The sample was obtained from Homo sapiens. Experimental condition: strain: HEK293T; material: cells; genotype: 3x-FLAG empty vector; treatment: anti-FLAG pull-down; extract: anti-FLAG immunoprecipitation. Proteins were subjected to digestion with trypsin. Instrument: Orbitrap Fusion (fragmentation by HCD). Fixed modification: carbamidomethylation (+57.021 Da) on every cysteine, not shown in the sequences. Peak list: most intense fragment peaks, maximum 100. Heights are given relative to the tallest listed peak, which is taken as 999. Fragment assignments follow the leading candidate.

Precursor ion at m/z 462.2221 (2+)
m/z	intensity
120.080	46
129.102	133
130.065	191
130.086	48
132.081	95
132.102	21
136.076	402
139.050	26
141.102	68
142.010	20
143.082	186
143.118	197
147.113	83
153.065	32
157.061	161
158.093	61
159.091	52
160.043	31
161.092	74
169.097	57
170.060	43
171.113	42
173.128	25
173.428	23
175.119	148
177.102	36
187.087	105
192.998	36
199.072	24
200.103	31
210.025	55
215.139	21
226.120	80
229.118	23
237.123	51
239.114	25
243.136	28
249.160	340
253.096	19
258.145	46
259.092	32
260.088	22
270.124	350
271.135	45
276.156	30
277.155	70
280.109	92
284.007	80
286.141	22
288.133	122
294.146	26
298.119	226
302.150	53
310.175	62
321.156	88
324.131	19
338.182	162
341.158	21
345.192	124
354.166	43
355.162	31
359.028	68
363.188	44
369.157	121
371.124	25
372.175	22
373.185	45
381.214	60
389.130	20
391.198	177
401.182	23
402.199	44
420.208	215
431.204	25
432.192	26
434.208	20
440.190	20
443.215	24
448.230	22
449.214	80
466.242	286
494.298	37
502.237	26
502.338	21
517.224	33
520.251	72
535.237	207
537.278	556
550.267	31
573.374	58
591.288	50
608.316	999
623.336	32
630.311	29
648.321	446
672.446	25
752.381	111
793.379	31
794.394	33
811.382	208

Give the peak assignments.
ion	m/z
y1	175.119
y2	338.182
y3	466.242
y4	537.278
y5	608.316
y6	794.394
y1-17	158.093
y2-17	321.156
y3-18	448.230
y3-17	449.214
y4-17	520.251
y5-17	591.288
b2-18	298.119
b3-18	369.157
b4-18	440.190
a2	288.133
imm. Y	136.076
imm. W	159.091

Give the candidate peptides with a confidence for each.
EWAAQYR [0.99]

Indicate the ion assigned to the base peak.
The peak at m/z 608.316 comes from y5, that is, the last 5 residues (AAQYR), charge 1+.